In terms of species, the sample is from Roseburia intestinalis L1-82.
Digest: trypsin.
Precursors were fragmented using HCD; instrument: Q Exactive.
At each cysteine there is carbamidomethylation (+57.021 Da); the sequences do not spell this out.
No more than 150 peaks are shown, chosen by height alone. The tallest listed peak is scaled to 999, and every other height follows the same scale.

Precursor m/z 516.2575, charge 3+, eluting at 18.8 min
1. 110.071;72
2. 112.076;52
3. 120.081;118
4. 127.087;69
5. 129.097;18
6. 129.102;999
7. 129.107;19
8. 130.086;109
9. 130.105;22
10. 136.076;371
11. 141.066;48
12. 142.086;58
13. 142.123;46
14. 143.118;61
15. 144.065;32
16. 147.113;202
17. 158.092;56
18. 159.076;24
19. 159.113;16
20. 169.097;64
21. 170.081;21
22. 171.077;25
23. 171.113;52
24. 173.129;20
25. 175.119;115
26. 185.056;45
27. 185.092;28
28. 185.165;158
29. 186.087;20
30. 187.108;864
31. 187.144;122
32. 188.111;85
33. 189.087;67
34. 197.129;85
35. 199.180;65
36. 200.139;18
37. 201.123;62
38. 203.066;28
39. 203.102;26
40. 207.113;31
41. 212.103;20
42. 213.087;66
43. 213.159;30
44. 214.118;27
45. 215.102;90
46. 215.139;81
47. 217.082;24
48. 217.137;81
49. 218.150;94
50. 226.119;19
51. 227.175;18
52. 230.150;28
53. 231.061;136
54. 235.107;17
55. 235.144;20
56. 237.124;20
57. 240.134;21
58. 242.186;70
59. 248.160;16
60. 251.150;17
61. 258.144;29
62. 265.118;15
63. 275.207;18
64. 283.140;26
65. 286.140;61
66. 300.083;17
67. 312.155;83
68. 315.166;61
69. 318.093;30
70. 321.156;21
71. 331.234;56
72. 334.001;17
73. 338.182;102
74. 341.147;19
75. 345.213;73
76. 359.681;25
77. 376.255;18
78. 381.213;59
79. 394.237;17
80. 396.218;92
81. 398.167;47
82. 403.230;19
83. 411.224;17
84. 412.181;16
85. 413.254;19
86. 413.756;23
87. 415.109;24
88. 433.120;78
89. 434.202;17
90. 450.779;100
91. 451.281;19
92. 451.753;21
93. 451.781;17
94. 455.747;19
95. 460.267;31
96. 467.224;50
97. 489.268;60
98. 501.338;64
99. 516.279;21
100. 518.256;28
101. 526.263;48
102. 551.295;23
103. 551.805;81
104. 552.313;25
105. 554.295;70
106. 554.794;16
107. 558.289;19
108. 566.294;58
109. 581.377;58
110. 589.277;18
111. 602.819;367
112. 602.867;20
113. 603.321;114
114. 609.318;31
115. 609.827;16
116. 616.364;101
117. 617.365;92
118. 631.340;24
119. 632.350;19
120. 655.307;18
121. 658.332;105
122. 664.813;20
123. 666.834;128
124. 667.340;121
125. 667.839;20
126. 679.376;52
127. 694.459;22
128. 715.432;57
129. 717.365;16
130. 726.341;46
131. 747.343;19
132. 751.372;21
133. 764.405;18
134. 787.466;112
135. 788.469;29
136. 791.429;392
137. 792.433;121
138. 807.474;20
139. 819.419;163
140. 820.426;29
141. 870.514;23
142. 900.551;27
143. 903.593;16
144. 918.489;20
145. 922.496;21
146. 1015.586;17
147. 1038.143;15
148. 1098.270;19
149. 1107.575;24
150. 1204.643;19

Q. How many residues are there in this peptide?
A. 15 residues.

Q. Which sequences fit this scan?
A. DVDDSDLGLKGSPTK [99%]

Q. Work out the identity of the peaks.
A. 147.11 -> y1; 248.16 -> y2; 345.21 -> y3; 489.27 -> y5; 787.47 -> y8; 394.24 -> y8++; 900.55 -> y9; 450.78 -> y9++; 1015.59 -> y10; 551.81 -> y11++; 609.32 -> y12++; 666.83 -> y13++; 215.10 -> b2; 129.10 -> y1-H2O; 130.09 -> y1-NH3; 230.15 -> y2-H2O; 187.11 -> a2; 286.14 -> int(DLG); 300.08 -> int(DDS-H2O); 318.09 -> int(DDS); 433.12 -> int(DDSD); 130.11 -> y1-H2O isotope; 188.11 -> a2 isotope; 451.28 -> y9++ isotope; 451.78 -> y9++ 2nd isotope; 667.34 -> y13++ isotope; 667.84 -> y13++ 2nd isotope; 788.47 -> y8 isotope

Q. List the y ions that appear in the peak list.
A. y1, y2, y3, y5, y8, y9, y10, y11, y12 and y13.

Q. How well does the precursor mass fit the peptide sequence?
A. By calculation the m/z is 516.2580, which means an error of -1.0 ppm.